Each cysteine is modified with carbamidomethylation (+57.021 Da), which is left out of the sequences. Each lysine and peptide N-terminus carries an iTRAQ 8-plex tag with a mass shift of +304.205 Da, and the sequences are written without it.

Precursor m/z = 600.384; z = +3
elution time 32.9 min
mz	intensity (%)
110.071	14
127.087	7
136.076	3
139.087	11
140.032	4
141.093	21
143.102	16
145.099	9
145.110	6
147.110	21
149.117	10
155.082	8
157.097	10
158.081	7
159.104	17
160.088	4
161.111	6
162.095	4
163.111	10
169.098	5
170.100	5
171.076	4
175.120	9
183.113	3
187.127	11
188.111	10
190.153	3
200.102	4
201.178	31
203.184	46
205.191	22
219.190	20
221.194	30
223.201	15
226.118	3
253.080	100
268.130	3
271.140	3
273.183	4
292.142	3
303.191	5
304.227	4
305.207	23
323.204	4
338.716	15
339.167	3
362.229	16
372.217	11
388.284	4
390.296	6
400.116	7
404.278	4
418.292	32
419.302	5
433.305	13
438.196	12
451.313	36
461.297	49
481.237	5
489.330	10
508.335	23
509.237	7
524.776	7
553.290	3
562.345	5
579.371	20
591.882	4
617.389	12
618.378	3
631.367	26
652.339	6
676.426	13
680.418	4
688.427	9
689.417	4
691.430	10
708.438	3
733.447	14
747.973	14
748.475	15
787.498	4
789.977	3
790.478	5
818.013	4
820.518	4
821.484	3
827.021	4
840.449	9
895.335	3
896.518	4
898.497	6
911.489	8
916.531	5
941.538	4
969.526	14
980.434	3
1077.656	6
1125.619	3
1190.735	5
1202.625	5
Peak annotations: 451.313: y1, 591.882: y5++, 691.430: y7++, 418.292: b1, 489.330: b2, 617.389: b3, 688.427: b4, 787.498: b5, 916.531: b6, 433.305: y1-H2O, 390.296: a1
Peptide call: IAQAVEKK
Estimated confidence: high, 90%
Theoretical neutral mass: 1798.1444 Da | Backbone bonds with an ion: 7 of 7 | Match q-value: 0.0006 | Measured neutral mass: 1798.130 Da

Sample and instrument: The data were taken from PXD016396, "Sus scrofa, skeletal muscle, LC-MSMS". The sample material stems from Sus scrofa domesticus. Recorded for this sample: run type: fraction series; strain: Duroc x Landrace x Large White crossbred; material: longissimus dorsi skeletal muscle; multiplexed diets: control (1.31% lysine), lysine deficiency (0.83% lysine), lysine rescue, pooled reference; fraction: 14. The digestion used trypsin. Measured on Orbitrap Fusion (HCD).